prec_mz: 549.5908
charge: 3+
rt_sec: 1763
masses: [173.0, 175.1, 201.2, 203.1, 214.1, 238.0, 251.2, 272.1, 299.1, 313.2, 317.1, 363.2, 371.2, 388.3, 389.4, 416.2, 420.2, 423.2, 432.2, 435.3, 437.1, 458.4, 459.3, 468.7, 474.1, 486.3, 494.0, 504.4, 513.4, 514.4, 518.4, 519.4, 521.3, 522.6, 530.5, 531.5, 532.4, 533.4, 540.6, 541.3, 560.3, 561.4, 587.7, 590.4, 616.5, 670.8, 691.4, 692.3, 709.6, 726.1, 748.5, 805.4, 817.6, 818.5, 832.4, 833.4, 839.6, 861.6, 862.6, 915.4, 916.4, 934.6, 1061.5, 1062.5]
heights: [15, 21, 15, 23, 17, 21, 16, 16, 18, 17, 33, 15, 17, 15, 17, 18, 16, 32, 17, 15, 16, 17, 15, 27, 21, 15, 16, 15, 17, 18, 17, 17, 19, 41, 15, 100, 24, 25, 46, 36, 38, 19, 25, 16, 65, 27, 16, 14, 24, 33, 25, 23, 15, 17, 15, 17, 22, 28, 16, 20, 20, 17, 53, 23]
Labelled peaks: 175.1: a(2), 203.1: b(2), 299.1: b(3)-H2O, 313.2: b(7)-H2O(2+), 317.1: b(3), 416.2: b(4), 423.2: y(3), 531.5: y(9)(2+), 560.3: y(4), 616.5: y(11)(2+), 691.4: y(5), 805.4: y(6), 1061.5: y(9), 1062.5: y(9) M+1
Sequences that fit: {"DSNVGIGAQNMHFEK": "99%"}
Theoretical neutral mass: 1645.7519 Da; Share of listed intensity explained: 32%; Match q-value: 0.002; Measured neutral mass: 1645.751 Da; Order taken from the database: D1-S2, G5-I6, G7-Q9, F13-K15

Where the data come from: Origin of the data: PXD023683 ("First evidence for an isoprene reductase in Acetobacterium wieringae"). Recorded for this sample: organism: enrichment culture (Acetobacterium wieringae and Comamonas sp.); material: cells; medium: H2/bicarbonate minimal medium; treatment: no isoprene; time: 10 days. Proteins were subjected to digestion with trypsin. Spectra from Orbitrap Fusion Lumos, fragmentation method HCD. Fragment tolerance: 0.5 m/z.